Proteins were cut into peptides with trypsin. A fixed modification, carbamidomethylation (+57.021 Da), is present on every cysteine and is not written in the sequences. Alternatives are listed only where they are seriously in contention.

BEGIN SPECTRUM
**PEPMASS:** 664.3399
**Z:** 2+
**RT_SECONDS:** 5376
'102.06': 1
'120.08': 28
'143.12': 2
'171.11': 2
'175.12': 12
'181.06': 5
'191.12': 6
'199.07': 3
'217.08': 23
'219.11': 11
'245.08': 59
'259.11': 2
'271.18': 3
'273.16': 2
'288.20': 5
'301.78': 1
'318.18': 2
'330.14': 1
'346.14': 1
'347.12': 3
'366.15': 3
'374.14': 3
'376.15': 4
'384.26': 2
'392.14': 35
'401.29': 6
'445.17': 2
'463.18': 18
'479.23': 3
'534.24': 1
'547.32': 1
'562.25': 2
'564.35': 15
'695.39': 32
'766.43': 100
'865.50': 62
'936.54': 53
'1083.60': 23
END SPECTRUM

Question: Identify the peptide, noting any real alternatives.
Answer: DEFAVAMYLIR (prob. 99%)

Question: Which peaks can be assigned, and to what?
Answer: 766.43 (y6), 865.50 (y7), 245.08 (b2), 936.54 (y8), 392.14 (b3), 695.39 (y5), 120.08 (immonium F), 217.08 (a2), 1083.60 (y9), 463.18 (b4), 564.35 (y4), 175.12 (y1), 219.11 (internal FA), 191.12 (internal FA-CO), 401.29 (y3), 288.20 (y2), 366.15 (internal AMY), 374.14 (b3-H2O), 479.23 (internal AMYL), 271.18 (y2-NH3), 562.25 (b5), 171.11 (internal AV), 318.18 (internal FAV), 445.17 (b4-H2O), 384.26 (y3-NH3), 143.12 (internal AV-CO), 547.32 (y4-NH3), 102.06 (immonium E)

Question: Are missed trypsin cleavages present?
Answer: The peptide contains none.